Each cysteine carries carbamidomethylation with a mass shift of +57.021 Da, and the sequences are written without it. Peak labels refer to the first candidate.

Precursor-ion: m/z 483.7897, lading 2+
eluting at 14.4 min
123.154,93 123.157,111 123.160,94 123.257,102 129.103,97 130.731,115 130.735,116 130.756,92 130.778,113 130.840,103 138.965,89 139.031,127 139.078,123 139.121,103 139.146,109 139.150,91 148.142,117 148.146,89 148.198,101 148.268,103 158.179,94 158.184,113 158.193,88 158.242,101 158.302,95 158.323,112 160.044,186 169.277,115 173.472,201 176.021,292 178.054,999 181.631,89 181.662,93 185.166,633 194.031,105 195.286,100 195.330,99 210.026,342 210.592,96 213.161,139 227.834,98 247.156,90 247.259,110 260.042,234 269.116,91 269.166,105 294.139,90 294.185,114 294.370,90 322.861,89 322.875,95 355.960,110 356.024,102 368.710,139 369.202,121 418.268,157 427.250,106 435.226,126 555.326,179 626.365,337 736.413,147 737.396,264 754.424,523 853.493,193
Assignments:
129.103 y1-H2O+
185.166 a2+
213.161 b2+
368.710 y7-H2O++
369.202 y7-NH3++
418.268 y4+
427.250 y8++
555.326 y5+
626.365 y6+
736.413 y7-H2O+
737.396 y7-NH3+
754.424 y7+
853.493 y8+
Best hit: IVQAHLGTK (0.99)
Mods: none | Formula: C43H75N13O12 | Calculated monoisotopic mass: 965.5658 Da | Error: -1.0 ppm | Intensity explained: 31% | Cleavages seen: 5 of 8 | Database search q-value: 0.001 | Taxon: Kuenenia stuttgartiensis | Precursor neutral mass: 965.565 Da

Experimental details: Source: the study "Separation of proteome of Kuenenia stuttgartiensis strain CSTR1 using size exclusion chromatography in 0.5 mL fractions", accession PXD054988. Sample: Candidatus Kuenenia stuttgartensis. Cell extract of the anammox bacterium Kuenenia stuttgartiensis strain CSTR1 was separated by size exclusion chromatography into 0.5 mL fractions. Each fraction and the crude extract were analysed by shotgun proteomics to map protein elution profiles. Protein digestion was performed with trypsin. Setup: Orbitrap Fusion, HCD.